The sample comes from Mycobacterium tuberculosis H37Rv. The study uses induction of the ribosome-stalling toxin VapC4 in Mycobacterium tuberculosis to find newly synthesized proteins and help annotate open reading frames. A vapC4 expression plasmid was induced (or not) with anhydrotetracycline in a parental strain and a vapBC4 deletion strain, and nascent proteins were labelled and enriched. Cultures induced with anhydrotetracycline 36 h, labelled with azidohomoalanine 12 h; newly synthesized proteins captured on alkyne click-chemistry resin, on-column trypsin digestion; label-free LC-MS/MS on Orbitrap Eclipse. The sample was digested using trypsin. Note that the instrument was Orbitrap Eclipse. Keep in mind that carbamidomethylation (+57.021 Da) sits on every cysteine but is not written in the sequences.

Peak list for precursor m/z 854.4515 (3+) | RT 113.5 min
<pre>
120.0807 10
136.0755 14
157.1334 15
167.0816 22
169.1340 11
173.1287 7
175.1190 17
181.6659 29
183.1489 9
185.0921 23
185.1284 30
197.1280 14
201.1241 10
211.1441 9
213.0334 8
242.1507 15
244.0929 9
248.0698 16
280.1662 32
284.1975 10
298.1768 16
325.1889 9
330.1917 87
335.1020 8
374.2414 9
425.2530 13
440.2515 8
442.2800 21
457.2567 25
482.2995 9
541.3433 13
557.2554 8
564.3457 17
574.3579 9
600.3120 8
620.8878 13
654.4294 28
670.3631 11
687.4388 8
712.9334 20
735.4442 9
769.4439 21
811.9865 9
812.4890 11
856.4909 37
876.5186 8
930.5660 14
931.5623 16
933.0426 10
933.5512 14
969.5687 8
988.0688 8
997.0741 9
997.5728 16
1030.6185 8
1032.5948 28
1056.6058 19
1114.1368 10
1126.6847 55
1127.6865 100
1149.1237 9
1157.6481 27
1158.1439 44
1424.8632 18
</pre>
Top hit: SCSYAQLERPLTVSLSDIVPGLR (0.99)
Chemical formula: C111H185N31O36S; Protein: DNA ligase C (ligC, L0TDE1); Residues: 336-358
Matched peaks: [(136.08, "Imm-Y"), (175.12, "y(1)"), (248.07, "b(2)"), (335.10, "b(3)"), (425.25, "y(4)-NH3"), (442.28, "y(4)"), (541.34, "y(5)"), (654.43, "y(6)"), (769.44, "y(7)"), (811.99, "y(15)(2+)"), (812.49, "y(15)(2+)+i"), (856.49, "y(8)"), (876.52, "y(16)(2+)"), (933.04, "y(17)(2+)"), (933.55, "y(17)(2+)+i"), (969.57, "y(9)"), (988.07, "y(18)-H2O(2+)"), (997.07, "y(18)(2+)"), (997.57, "y(18)(2+)+i"), (1032.59, "y(19)(2+)"), (1056.61, "y(10)"), (1114.14, "y(20)(2+)"), (1149.12, "y(21)-NH3(2+)"), (1157.65, "y(21)(2+)"), (1158.14, "y(21)(2+)+i")]